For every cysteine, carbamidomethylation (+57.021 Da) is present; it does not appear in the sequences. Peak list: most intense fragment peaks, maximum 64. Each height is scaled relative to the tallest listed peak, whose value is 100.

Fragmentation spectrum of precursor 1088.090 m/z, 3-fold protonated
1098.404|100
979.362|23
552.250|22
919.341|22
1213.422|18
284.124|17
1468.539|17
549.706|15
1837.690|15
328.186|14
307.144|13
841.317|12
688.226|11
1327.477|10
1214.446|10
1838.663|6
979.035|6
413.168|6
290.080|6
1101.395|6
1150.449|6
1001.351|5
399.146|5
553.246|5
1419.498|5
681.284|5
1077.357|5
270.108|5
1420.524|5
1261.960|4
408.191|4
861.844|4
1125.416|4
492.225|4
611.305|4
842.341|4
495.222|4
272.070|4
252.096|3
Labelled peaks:
307.144  y2 +CK
408.191  y3 +T
495.222  y4 +S
552.250  y5 +G
681.284  y6 +E
841.317  y7 +C
1001.351  y8 +C
1098.404  y9 +P
549.706  y9^2
1213.422  y10 +D
1261.960  y21^2
1419.498  y24^2 +GEE
328.186  b3 +LVD
611.305  b6 +PGE
1214.446  b11-18
270.108  int DPG
272.070  int EC-18
284.124  int PGE
290.080  int EC
413.168  int PGEE
688.226  int PGEECD
Assignment: LVDPGEECDCGTAKECEVDPCCEGSTCK
Conf.: highly likely
Modified residues: only the fixed ones
Formula: C125H200N36O54S6
Monoisotopic mass: 3261.2335 Da
Share of listed intensity explained: 66%
Backbone bonds with an ion: 13 of 27
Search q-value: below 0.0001
Organism: Mus musculus
Precursor neutral mass: 3261.248 Da

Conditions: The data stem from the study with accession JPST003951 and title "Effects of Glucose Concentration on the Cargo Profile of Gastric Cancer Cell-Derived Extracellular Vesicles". The sample was sourced from Mus musculus. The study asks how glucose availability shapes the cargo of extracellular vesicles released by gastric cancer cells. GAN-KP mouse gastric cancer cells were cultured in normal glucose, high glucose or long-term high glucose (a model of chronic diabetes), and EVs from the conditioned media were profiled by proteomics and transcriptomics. Recorded for this sample: strain: GAN-KP gastric cancer cells; material: extracellular vesicles from conditioned medium. Enzymatic digestion was performed using trypsin. The mass spectrometer was Q Exactive.